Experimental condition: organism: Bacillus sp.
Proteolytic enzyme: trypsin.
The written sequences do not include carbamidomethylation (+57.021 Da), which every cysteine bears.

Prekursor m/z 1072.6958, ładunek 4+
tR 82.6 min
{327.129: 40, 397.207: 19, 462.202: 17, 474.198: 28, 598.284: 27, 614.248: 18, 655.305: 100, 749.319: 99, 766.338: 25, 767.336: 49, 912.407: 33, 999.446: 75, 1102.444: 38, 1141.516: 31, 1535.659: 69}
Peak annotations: 327.129 internal PDN | 397.207 y3 | 474.198 internal PDNF | 598.284 y5 | 655.305 y6 | 749.319 b7-H2O | 766.338 y7-NH3 | 767.336 b7 | 912.407 y8 | 999.446 y9 | 1102.444 b10 | 1141.516 y11 | 1535.659 y14
ID: DGEHQTVMM(+15.99)GWTGDNGDPDNFFATLFSCAASEQGSNYSK
Confidence: 35%
Not ruled out: DGEHQTVM(+15.99)MGWTGDNGDPDNFFATLFSCAASEQGSNYSK 25%
Precursor neutral mass: 4286.754 Da